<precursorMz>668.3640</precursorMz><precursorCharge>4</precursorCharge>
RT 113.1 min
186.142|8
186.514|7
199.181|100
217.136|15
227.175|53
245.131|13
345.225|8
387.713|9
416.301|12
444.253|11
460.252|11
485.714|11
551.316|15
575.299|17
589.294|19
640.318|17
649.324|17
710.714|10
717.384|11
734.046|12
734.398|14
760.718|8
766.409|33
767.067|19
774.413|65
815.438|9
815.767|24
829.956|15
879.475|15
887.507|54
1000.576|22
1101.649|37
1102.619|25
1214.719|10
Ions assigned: 199.18 a2, 217.14 FP-28 internal, 227.18 b2, 245.13 FP internal, 345.23 y3, 387.71 y7(2+), 444.25 y8(2+), 460.25 y4, 551.32 y10(2+), 589.29 y5, 717.38 y6, 734.05 y20(3+), 766.41 y21(3+), 774.41 y7, 815.44 y22(3+), 815.77 y22(3+) isotope, 887.51 y8, 1000.58 y9, 1214.72 y11
Peptide: IIFPAAEDKDQDLITIIGKEDAVR
Confidence: confident
Formula: C119H196N30O39; Monoisotopic mass: 2669.4276 Da; Precursor error: -0.3 ppm; Share of listed intensity explained: 68%; Backbone bonds with an ion: 12 of 23; Species: Mus musculus; Precursor neutral mass: 2669.427 Da; Order taken from the database: A5-L13, A22-R24

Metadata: Species sampled: Mus musculus. Protease: trypsin. Fragment spectra were generated by HCD and measured on Orbitrap Exploris 480.